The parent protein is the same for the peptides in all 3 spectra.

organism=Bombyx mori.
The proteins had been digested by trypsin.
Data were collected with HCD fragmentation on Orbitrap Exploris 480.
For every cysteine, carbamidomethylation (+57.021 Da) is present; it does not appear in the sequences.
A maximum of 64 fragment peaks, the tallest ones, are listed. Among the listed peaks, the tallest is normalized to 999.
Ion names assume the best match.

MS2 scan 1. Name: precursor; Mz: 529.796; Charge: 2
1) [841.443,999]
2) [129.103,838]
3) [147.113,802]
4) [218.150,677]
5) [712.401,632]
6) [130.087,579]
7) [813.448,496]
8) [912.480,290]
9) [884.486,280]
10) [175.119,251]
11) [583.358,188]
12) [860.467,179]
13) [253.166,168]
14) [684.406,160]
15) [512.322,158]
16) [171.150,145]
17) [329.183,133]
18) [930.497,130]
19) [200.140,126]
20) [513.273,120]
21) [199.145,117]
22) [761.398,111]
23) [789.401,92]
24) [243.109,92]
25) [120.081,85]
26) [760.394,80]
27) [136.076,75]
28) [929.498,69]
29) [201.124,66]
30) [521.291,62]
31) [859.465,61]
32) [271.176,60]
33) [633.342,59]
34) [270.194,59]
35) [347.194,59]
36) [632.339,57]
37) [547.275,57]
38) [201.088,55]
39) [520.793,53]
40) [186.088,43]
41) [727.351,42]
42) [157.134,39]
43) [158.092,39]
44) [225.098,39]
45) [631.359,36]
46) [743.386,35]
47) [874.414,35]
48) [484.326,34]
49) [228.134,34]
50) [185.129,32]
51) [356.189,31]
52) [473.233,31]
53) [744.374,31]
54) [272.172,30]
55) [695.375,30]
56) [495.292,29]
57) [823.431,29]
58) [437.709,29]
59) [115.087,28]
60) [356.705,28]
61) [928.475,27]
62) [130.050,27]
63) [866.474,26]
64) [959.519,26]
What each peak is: 147.113 -> y1 +K, 218.150 -> y2 +A, 347.194 -> y3 +E, 547.275 -> y5 +AE, 789.401 -> y7 +LE, 270.194 -> b2 +LR, 512.322 -> b4 +LE, 583.358 -> b5 +A, 712.401 -> b6 +E, 356.705 -> b6^2, 841.443 -> b7 +E, 912.480 -> b8 +A, 129.103 -> y1-H2O, 130.087 -> y1-NH3, 200.140 -> y2-H2O, 201.124 -> y2-NH3, 329.183 -> y3-H2O, 928.475 -> y8-NH3, 253.166 -> b2-NH3, 495.292 -> b4-NH3, 695.375 -> b6-NH3, 823.431 -> b7-H2O, 484.326 -> a4, 684.406 -> a6, 813.448 -> a7, 884.486 -> a8, 520.793 -> p-H2O^2, 201.088 -> int(EA), 521.291 -> p-H2O^2 13C
Putative IDs:
1) LRLEAEEAK: very high, 99%

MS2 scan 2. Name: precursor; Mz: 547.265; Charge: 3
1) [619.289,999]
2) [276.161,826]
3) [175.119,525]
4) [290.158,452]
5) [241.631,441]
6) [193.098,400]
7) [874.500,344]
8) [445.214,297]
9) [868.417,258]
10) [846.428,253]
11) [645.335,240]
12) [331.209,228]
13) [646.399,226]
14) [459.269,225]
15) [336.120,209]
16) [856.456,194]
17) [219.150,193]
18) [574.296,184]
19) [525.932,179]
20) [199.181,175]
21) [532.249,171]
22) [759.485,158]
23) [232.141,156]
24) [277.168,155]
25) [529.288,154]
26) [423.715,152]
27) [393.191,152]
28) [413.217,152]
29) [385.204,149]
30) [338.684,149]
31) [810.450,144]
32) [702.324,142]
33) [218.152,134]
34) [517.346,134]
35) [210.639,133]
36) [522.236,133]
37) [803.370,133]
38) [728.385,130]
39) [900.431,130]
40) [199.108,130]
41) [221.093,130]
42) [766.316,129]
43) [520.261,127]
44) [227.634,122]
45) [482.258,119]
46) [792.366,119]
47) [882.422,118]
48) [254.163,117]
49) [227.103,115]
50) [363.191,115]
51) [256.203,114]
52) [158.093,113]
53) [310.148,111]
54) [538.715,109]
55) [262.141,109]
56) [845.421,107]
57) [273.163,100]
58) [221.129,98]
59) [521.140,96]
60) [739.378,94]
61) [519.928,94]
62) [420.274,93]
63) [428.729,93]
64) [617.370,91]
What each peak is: 175.119 -> y1 +R, 393.191 -> y3 +SM, 522.236 -> y4 +E, 619.289 -> y5 +P, 310.148 -> y5^2, 766.316 -> y6 +M[Oxidation], 385.204 -> b3 +MPR, 482.258 -> b4 +P, 241.631 -> b4^2, 290.158 -> b5^2 +P, 338.684 -> b6^2 +P, 158.093 -> y1-NH3, 702.324 -> y6-CH4SO, 803.370 -> y7-CH4SO, 900.431 -> y8-CH4SO, 856.456 -> b8-H2O, 428.729 -> b8-H2O^2, 525.932 -> p-CH4SO^3
Putative IDs:
1) MPRPPPPTM[Oxidation]PESMR: very high, 99%

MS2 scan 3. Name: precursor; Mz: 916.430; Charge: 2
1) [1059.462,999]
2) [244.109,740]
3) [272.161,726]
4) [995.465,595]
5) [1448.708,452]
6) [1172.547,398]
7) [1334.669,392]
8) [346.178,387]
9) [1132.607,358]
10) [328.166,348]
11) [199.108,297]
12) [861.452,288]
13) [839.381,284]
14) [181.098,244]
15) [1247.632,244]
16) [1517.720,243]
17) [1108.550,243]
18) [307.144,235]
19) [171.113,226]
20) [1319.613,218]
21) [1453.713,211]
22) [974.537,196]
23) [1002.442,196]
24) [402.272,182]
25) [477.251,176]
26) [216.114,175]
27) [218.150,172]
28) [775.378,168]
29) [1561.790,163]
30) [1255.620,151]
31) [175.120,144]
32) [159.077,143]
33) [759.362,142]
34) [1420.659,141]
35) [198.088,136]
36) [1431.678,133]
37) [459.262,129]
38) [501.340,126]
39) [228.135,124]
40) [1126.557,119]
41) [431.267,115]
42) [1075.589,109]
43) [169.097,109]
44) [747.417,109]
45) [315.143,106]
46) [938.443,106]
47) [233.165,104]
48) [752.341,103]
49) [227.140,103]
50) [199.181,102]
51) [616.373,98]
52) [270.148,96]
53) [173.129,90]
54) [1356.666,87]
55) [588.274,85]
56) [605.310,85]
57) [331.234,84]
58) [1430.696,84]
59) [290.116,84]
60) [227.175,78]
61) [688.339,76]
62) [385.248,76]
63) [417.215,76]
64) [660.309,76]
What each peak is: 307.144 -> y2 +CK, 477.251 -> y4 +GL, 605.310 -> y5 +Q, 752.341 -> y6 +M[Oxidation], 839.381 -> y7 +S, 1002.442 -> y8 +Y, 1059.462 -> y9 +G, 1172.547 -> y10 +I, 1319.613 -> y11 +F, 1420.659 -> y12 +T, 1517.720 -> y13 +P, 759.362 -> y13^2, 244.109 -> b2 +GW, 315.143 -> b3 +A, 660.309 -> b6 +PTF, 290.116 -> y2-NH3, 588.274 -> y5-NH3, 775.378 -> y7-CH4SO, 938.443 -> y8-CH4SO, 995.465 -> y9-CH4SO, 1108.550 -> y10-CH4SO, 1255.620 -> y11-CH4SO, 1356.666 -> y12-CH4SO, 1453.713 -> y13-CH4SO, 216.114 -> a2, 270.148 -> int(APT), 328.166 -> int(PTF-H2O), 346.178 -> int(PTF), 417.215 -> int(APTF), 459.262 -> int(PTFI)
Putative IDs:
1) GWAPTFIGYSM[Oxidation]QGLCK: very high, 99%
Likely also present: SAILNSDGTLNMDVALAK, charge 2, m/z 916.98; its peaks: 159.077 -> b2, 218.150 -> y2, 272.161 -> b3, 331.234 -> y3, 385.248 -> b4, 402.272 -> y4, 501.340 -> y5, 861.452 -> y8, 974.537 -> y9, 1075.589 -> y10, 1132.607 -> y11, 1247.632 -> y12, 1334.669 -> y13, 1431.678 -> b14, 1448.708 -> y14, 1561.790 -> y15

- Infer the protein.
  Phosphate carrier protein, mitochondrial (733022, Q1HPL2).

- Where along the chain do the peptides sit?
  GWAPTFIGYSMQGLCK (114-129), MPRPPPPTMPESMR (334-347), LRLEAEEAK (348-356).

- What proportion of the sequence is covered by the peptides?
  The sequence coverage is 39 of 358 residues, equal to 11%.